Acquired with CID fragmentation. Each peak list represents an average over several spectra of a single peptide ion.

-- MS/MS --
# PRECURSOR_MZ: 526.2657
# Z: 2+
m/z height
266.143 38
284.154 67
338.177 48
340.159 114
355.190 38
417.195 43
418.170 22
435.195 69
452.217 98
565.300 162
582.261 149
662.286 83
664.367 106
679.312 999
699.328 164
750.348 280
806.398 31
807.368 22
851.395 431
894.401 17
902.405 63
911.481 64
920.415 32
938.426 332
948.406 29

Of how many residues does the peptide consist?
The peptide is 9 residues long.

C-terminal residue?
Arginine, R.

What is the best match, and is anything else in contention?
{"LSTAPFMER": "99%"}

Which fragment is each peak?
- 284.15: b3-H2O
- 340.16: y5++
- 355.19: b4-H2O
- 418.17: y3-NH3
- 435.20: y3
- 582.26: y4
- 662.29: y5-NH3
- 679.31: y5
- 750.35: y6
- 851.40: y7
- 920.42: y8-H2O
- 938.43: y8

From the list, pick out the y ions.
y3, y4, y5, y6, y7 and y8.

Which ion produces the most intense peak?
Assignment for m/z 679.312: y5, i.e. the last 5 residues (PFMER), charge 1+.

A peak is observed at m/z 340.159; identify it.
The identity of the m/z 340.159 peak is y5++: the last 5 residues (PFMER), charge 2+.